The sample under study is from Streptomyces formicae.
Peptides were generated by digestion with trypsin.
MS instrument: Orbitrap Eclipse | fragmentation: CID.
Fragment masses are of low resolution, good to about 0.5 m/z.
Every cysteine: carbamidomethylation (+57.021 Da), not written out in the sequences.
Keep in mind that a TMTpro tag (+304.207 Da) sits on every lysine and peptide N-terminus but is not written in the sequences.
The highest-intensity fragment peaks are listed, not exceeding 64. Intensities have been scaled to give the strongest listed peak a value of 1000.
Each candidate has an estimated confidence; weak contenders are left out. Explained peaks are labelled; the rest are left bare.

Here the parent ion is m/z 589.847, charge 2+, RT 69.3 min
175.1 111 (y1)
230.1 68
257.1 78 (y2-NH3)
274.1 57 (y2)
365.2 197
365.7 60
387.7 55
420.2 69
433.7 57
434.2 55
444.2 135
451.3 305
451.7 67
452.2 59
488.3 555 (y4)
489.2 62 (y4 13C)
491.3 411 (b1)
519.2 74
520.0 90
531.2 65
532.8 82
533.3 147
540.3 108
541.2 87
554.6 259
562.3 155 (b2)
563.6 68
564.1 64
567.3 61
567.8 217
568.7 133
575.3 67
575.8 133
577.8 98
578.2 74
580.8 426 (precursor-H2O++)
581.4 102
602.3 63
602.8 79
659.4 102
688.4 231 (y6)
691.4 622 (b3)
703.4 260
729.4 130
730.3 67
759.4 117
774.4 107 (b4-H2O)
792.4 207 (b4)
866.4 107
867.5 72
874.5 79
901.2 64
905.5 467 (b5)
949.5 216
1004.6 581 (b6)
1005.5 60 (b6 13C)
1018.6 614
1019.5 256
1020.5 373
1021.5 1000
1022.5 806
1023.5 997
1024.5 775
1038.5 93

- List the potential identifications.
  1. WAETIVR: firm, 99%